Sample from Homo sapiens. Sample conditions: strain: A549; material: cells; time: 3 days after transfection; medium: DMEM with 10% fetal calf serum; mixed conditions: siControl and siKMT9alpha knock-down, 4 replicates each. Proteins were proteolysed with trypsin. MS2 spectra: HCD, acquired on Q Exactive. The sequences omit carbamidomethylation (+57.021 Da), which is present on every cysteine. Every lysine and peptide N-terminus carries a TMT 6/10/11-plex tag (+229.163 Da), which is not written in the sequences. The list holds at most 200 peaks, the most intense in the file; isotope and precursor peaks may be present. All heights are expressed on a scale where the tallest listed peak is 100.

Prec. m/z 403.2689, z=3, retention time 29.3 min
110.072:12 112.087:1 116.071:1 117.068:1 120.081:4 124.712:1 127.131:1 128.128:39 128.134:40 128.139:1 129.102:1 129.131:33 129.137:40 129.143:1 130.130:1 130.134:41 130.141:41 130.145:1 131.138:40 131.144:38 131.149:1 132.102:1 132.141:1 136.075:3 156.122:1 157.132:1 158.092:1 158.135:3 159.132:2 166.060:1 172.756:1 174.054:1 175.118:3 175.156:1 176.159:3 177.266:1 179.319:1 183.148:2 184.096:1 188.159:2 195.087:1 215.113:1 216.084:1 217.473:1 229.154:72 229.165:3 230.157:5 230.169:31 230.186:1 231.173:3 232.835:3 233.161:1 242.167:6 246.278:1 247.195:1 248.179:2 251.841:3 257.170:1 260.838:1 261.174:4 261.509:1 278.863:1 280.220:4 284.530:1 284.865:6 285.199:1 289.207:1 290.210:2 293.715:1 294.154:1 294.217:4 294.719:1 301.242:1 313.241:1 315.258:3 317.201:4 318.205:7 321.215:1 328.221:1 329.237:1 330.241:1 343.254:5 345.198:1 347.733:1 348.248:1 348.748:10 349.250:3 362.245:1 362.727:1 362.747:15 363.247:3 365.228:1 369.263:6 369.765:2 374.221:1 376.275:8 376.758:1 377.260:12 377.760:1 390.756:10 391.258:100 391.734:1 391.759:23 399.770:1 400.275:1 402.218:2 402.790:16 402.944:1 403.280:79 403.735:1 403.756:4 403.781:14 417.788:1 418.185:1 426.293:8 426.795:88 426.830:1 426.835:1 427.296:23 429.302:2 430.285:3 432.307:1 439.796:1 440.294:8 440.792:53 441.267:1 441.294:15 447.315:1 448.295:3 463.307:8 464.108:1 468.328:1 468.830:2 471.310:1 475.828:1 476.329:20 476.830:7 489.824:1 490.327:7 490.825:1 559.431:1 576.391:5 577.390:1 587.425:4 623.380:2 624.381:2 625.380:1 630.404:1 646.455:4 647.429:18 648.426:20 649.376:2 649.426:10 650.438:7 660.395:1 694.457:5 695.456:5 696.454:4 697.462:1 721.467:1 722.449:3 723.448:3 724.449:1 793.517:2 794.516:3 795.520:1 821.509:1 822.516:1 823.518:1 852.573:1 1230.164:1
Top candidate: KHGVVPL
Certainty: 80%
Other possibilities: something unlisted, probability 20%
Labelled peaks: {"110.072": "immonium H", "127.131": "tag reporter", "128.128": "tag reporter", "128.134": "tag reporter", "128.139": "tag reporter", "129.131": "tag reporter", "129.137": "tag reporter", "129.143": "tag reporter", "130.130": "tag reporter", "130.134": "tag reporter", "130.141": "tag reporter", "130.145": "tag reporter", "131.138": "tag reporter", "131.144": "tag reporter", "131.149": "tag reporter", "132.102": "y1", "195.087": "int. HG", "229.154": "y2", "230.157": "y2 M+1", "230.169": "tag ion", "231.173": "tag ion M+1", "294.154": "int. HGV", "294.217": "b1(2+)", "294.719": "b1(2+) M+1", "328.221": "y3", "362.747": "b2(2+)", "363.247": "b2(2+) M+1", "391.258": "b3(2+)", "391.759": "b3(2+) M+1", "440.792": "b4(2+)", "441.294": "b4(2+) M+1", "490.327": "b5(2+)", "490.825": "b5(2+) M+1", "559.431": "a1", "587.425": "b1"}